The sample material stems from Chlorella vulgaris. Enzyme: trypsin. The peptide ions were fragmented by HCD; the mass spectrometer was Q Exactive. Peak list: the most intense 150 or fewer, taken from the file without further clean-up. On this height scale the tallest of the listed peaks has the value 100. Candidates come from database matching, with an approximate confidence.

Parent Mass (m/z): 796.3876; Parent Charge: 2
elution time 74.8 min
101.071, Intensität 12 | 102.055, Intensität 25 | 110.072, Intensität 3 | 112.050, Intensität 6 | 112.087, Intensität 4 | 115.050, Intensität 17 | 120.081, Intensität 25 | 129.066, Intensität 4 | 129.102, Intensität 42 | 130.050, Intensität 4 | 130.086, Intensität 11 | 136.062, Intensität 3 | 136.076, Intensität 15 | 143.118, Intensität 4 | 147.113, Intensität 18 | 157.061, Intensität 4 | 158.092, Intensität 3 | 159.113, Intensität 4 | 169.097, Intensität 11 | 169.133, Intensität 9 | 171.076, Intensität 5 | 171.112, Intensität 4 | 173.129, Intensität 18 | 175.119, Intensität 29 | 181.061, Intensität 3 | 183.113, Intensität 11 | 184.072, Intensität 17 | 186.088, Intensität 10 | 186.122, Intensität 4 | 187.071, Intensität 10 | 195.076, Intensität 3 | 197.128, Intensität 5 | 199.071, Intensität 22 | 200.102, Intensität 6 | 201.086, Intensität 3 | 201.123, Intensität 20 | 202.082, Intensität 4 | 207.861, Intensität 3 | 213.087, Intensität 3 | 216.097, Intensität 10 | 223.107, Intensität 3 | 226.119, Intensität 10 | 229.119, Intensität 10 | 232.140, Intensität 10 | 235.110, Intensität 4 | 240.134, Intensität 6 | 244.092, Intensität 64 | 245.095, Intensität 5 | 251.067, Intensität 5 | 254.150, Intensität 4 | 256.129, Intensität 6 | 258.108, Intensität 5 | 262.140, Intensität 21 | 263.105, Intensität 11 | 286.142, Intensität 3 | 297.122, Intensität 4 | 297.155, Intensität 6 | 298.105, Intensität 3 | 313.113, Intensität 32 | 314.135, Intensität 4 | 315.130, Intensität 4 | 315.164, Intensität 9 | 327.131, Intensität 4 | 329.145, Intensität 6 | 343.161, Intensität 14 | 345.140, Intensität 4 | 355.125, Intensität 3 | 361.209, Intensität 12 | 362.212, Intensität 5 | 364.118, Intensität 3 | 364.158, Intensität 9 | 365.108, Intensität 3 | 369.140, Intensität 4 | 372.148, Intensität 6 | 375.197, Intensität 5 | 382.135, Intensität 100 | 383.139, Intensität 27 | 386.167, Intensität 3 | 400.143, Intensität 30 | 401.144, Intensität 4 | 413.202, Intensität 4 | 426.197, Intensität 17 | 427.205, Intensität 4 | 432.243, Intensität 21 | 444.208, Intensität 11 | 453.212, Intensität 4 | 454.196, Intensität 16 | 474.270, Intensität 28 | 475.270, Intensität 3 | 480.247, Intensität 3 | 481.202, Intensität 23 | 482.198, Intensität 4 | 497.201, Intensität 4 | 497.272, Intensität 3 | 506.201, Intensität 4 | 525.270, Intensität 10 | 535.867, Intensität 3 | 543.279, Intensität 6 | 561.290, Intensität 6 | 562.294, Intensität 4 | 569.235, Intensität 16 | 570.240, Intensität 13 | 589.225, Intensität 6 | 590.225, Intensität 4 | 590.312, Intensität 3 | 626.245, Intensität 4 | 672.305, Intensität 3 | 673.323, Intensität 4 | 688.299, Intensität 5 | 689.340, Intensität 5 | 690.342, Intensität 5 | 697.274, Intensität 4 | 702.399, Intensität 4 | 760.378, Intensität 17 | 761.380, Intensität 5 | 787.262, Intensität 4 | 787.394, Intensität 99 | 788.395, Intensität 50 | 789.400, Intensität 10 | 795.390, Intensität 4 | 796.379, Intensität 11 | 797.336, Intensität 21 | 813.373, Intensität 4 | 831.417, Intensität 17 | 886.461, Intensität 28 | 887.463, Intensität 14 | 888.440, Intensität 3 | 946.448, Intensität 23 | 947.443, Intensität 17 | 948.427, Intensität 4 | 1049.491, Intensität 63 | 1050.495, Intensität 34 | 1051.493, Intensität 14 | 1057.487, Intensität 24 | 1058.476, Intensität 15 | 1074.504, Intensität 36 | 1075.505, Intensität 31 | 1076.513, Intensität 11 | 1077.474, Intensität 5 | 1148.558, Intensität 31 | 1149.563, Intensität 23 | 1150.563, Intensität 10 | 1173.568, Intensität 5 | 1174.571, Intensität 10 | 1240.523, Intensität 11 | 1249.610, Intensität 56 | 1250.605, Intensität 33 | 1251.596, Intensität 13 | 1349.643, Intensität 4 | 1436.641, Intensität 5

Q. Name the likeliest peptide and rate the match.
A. GGEVTVM[Dioxidation]VPTDVAER, probable

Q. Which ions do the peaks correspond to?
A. 175.119 is y1+ | 375.197 is y3+ | 474.270 is y4+ | 690.342 is y6+ | 787.394 is y7+ | 886.461 is y8+ | 1049.491 is y9+ | 1148.558 is y10+ | 1249.610 is y11+ | 115.050 is b2+ | 244.092 is b3+ | 343.161 is b4+ | 444.208 is b5+ | 543.279 is b6+ | 158.092 is y1-NH3+ | 673.323 is y6-NH3+ | 426.197 is b5-H2O+ | 525.270 is b6-H2O+ | 688.299 is b7-H2O+ | 216.097 is a3+ | 315.164 is a4+ | 796.379 is prec++ | 286.142 is int GEV | 314.135 is int PTD | 413.202 is int VPTD | 102.055 is E immonium | 112.087 is R-NH3 immonium | 245.095 is b3+ M+1 | 427.205 is b5-H2O+ M+1 | 475.270 is y4+ M+1 | 788.395 is y7+ M+1 | 789.400 is y7+ M+2 | 887.463 is y8+ M+1 | 1050.495 is y9+ M+1 | 1051.493 is y9+ M+2 | 1149.563 is y10+ M+1 | 1150.563 is y10+ M+2 | 1250.605 is y11+ M+1

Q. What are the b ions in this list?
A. b2, b3, b4, b5 and b6.

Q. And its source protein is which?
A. Uncharacterized protein (D9Q98_002023, A0A9D4TW23), residues 284 to 298.

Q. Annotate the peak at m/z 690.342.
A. m/z 690.342 is y6+: the last 6 residues (TDVAER), charge 1+.

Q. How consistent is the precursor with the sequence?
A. With a calculated m/z of 796.3852, the error comes to +3.0 ppm.